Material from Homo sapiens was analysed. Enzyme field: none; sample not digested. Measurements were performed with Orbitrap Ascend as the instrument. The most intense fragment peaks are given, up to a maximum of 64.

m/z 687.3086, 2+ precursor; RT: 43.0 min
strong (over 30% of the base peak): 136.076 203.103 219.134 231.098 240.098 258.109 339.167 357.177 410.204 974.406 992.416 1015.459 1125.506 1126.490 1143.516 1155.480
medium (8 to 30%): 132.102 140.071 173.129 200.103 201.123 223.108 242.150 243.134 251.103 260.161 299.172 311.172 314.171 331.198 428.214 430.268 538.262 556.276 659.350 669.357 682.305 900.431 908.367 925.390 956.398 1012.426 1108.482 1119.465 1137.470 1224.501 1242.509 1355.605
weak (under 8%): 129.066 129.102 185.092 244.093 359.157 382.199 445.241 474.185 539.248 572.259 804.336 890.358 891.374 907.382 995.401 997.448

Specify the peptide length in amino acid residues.
The peptide has 12 residues.

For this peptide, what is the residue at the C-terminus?
Leucine or isoleucine, L/I.

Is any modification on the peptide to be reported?
No modifications to list.

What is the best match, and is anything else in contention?
TEQDSKDSTYSL, 99%

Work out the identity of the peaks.
132.102: y1, 136.076: imm Y, 201.123: y2-H2O, 203.103: a2, 219.134: y2, 223.108: int(YS-CO), 231.098: b2, 240.098: int(EQ-H2O), 244.093: int(QD), 251.103: int(YS), 258.109: int(EQ), 359.157: b3, 382.199: y3, 474.185: b4, 572.259: y10 2+, 804.336: b7, 891.374: b8, 900.431: y8, 974.406: b9-H2O, 992.416: b9, 997.448: y9-H2O, 1015.459: y9, 1125.506: y10-H2O, 1126.490: y10-NH3, 1137.470: b10-H2O, 1143.516: y10, 1155.480: b10, 1224.501: b11-H2O, 1242.509: b11

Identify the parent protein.
Immunoglobulin kappa constant (IGKC, P01834), residues 57 to 68; number of other genes with the same peptide: 1.

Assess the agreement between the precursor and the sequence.
Theoretical m/z = 687.3070, thus error = +2.3 ppm.

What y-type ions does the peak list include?
y1, y2, y3, y8, y9 and y10.